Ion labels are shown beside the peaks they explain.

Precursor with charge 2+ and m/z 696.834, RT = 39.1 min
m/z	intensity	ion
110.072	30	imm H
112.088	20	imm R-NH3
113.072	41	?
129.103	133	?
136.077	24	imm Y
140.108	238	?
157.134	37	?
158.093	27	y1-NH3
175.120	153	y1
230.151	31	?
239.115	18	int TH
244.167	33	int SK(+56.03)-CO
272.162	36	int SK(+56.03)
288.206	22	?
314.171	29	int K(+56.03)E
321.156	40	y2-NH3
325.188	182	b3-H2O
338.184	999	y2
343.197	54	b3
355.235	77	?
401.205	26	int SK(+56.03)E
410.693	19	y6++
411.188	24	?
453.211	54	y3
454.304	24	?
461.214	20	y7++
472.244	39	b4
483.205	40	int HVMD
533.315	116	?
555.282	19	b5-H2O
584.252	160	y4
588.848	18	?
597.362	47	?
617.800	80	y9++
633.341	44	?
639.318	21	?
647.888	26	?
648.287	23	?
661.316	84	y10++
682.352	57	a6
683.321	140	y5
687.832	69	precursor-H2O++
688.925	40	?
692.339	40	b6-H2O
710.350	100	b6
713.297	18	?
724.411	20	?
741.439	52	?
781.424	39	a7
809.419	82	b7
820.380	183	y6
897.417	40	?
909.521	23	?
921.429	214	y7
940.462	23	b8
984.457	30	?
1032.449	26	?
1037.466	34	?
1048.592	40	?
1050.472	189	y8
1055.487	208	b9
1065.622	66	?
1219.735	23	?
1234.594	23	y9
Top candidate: ASK(+56.03)ETHVMDYR
Certainty: 0.90
Formula: C59H93N17O20S
Monoisotopic mass: 1391.6503 Da
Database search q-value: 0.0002
Measured neutral mass: 1391.653 Da
Order not shown by the fragments: none

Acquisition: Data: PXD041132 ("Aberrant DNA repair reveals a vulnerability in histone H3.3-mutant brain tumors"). Sampled organism(s): Homo sapiens. Sample conditions: strain: U2OS; material: cells (histone gel bands from total extract). Digestion was done with trypsin. Fragmentation by HCD; spectra measured on Q Exactive HF.